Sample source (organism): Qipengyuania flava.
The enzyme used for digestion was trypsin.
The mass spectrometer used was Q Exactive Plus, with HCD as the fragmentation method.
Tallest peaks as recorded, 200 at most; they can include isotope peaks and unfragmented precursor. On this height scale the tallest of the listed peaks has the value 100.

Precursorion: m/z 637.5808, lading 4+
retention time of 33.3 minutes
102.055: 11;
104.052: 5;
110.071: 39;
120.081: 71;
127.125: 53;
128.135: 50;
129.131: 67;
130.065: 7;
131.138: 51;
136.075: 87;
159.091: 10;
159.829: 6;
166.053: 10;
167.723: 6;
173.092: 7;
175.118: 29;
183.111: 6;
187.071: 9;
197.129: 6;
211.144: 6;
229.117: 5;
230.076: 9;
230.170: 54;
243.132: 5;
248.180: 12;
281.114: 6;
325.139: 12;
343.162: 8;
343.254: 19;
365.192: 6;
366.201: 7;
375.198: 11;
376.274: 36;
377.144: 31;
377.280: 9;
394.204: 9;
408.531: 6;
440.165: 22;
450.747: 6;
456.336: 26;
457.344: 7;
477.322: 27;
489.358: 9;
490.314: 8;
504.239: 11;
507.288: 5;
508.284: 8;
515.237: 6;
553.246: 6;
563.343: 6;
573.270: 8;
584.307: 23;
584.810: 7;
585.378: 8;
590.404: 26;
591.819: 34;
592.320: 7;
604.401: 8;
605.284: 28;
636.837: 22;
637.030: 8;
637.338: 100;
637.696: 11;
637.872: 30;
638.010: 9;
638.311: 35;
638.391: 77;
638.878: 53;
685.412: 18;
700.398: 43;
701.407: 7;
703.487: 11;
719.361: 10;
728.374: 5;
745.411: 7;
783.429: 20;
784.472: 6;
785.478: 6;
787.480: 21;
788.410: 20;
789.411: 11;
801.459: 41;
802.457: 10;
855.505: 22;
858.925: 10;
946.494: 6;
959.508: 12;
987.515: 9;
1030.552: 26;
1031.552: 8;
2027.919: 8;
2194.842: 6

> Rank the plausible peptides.
[TMT6plex]-LLEDTYEGMVHAGALLTEAER (confident)

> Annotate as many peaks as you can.
imm Y 136.08; reporter 129.13; tag ion 230.17; reporter 127.13; reporter 131.14; reporter 128.14; b(4)+ 700.40; b(5)+ 801.46; imm H 110.07; y(1)+ 175.12; y(5)+ 605.28; y(10)+ 1030.55; b(2)+ 456.34; y(11)++ 584.31; b(1)+ 343.25; y(9)+ 959.51; y(4)+ 504.24; y(3)+ 375.20; imm E 102.06; y(14)-NH3++ 719.36; b(14)++ 858.93; b(5)+ isotope 802.46; y(10)+ isotope 1031.55; b(3)+ 585.38; b(4)+ isotope 701.41; y(11)++ isotope 584.81; b(2)+ isotope 457.34; internal-VHAG 365.19; imm M 104.05

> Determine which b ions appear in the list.
b1, b2, b3, b4, b5 and b14.

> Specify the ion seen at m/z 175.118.
m/z 175.118 is identified as y(1)+, representing the last residue (R), charge 1+.

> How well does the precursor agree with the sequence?
A theoretical m/z of 637.5795 puts the error at +2.0 ppm.

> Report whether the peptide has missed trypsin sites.
No missed cleavages.